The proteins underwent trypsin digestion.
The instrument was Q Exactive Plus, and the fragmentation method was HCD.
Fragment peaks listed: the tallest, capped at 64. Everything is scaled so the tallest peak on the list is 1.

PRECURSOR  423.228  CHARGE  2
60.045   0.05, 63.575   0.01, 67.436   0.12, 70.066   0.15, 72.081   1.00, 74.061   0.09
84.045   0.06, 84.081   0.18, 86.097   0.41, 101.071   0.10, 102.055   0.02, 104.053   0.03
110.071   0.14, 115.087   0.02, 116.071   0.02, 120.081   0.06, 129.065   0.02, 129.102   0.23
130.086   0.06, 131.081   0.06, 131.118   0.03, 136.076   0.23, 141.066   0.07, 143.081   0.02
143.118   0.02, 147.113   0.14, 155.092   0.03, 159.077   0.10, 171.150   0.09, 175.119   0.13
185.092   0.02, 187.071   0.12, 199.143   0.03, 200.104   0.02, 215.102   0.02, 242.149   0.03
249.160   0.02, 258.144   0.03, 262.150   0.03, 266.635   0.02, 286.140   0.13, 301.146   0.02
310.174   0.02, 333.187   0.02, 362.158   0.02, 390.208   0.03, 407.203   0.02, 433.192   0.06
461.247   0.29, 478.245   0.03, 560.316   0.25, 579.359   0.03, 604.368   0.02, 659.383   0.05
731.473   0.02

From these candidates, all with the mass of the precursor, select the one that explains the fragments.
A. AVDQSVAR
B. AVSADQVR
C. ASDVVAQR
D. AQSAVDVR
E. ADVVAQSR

Chosen: E (ADVVAQSR). Matched fragment ions of the b and y series: 3 for A, 2 for B, 2 for C, 2 for D and 8 for E.

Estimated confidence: 0.99
Explained peaks:
175.119	y1
262.150	y2
390.208	y3
461.247	y4
560.316	y5
659.383	y6
187.071	b2
286.140	b3
159.077	a2
258.144	a3
171.150	internal-VV-CO
199.143	internal-VV
200.104	internal-AQ
215.102	internal-DV
60.045	Imm-S
72.081	Imm-V
84.045	Imm-Q-NH3
101.071	Imm-Q